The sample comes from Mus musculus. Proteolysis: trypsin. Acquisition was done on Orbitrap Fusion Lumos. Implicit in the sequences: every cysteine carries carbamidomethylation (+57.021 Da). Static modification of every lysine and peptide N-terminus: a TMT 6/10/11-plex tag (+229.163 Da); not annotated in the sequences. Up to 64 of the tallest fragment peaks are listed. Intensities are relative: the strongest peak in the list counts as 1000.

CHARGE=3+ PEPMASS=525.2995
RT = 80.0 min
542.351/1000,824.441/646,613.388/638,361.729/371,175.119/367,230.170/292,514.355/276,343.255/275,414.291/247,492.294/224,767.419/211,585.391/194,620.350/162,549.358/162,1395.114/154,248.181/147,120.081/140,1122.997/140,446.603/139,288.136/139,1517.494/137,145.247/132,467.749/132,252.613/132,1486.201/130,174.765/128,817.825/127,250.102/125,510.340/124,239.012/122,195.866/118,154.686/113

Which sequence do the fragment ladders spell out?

Neutral mass 1572.877 Da (precursor m/z 525.2995, 3+).

Here is the y series, read from the C-terminus and starting from water plus a proton (19.018):
y1 175.119: +156.101 = R
y 492.294: +317.175 = a gap (residues unknown)
y 620.350: +128.056 = Q
y 767.419: +147.069 = F
y 824.441: +57.022 = G
Remaining mass between the last y ion and MH+: 749.44 = a gap (residues unknown)

With a proton (1.007) as the starting point, the b ladder from the N-terminus reads:
b1 343.255: +342.248 = L/I with the terminal +229.16
b2 414.291: +71.036 = A
b3 542.351: +128.060 = Q
b4 613.388: +71.037 = A

Across the two ladders, b 613.388 to the complement of y 824.441: 137.06 = H

Partial sequence: LAQAHGFQ[gap 317.175]R. L is written for L/I.

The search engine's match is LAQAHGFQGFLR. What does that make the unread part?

- GFL: calculated 317.174, observed 317.175
The whole peptide comes to 1572.873 Da, against 1572.877 measured.

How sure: 99%
Peak annotations:
120.08,imm(F)
175.12,y1
230.17,intact tag
343.26,b1
414.29,b2
492.29,y4
514.36,a3
542.35,b3
585.39,a4
613.39,b4
620.35,y5
767.42,y6
824.44,y7